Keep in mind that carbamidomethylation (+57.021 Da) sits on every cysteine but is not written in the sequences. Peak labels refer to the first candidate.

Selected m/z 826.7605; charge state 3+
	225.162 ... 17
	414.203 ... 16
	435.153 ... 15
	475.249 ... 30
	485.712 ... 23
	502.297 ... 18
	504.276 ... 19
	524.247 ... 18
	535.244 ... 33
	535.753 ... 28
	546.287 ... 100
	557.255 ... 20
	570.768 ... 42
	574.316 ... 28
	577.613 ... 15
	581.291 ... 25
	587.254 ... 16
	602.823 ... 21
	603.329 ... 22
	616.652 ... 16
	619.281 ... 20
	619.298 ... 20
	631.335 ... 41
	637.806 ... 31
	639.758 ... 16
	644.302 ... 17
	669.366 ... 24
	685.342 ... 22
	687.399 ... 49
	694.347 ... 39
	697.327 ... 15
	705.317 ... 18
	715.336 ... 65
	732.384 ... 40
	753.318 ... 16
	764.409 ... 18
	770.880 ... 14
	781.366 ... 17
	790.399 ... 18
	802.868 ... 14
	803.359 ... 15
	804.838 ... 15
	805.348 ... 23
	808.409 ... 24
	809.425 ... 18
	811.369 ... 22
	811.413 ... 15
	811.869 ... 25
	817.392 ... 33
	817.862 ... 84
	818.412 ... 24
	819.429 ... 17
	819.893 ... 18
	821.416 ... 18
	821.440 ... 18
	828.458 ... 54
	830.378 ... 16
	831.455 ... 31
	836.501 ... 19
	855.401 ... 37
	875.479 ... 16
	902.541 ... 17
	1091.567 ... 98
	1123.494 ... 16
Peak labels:
y7 631.335
y8 732.384
y9 831.455
y11 1091.567
y11(2+) 546.287
y12(2+) 602.823
b8 817.392
y12(2+) isotope 603.329
Best match: IELSSSAETEINLPYVTATASGPK
ID confidence: strong
Formula: C108H176N26O40; Precursor mass error: +2.4 ppm; Explained intensity: 23%; Bond coverage: 6 of 23; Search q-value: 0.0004; Neutral mass: 2477.260 Da

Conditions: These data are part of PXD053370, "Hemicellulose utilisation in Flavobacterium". Material from Flavobacterium sp. F52 was analysed. The sample: material: whole cells; medium: minimal A medium with glucose. Cleavage enzyme: trypsin. Measured on Orbitrap Fusion.